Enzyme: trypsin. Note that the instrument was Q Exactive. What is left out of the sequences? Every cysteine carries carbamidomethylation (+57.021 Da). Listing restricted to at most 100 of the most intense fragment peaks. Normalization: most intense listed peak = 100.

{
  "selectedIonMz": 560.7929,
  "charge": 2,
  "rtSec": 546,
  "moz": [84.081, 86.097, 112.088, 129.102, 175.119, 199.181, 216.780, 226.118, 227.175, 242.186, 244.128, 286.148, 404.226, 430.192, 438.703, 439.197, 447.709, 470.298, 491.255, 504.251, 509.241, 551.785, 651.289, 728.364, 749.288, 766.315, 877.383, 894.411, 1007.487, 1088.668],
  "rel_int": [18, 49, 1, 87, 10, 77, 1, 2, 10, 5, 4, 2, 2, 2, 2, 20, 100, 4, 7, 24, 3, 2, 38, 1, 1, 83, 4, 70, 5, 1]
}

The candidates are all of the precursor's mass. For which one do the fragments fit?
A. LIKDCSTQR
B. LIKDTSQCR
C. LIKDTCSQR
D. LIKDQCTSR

A = LIKDCSTQR. The counts of b and y ions that match are 11 for A, 9 for B, 9 for C and 9 for D.

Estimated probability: 99%
Annotation: 84.081 immonium K-NH3, 86.097 immonium L/I, 112.088 immonium R-NH3, 175.119 y1+, 199.181 a2+, 227.175 b2+, 242.186 internal-IK, 244.128 internal-KD, 286.148 y2-NH3+, 404.226 y3+, 438.703 y7-H2O++, 439.197 y7-NH3++, 447.709 y7++, 470.298 b4+, 491.255 y4+, 504.251 y8++, 551.785 parent-H2O++, 651.289 y5+, 749.288 y6-NH3+, 766.315 y6+, 877.383 y7-NH3+, 894.411 y7+, 1007.487 y8+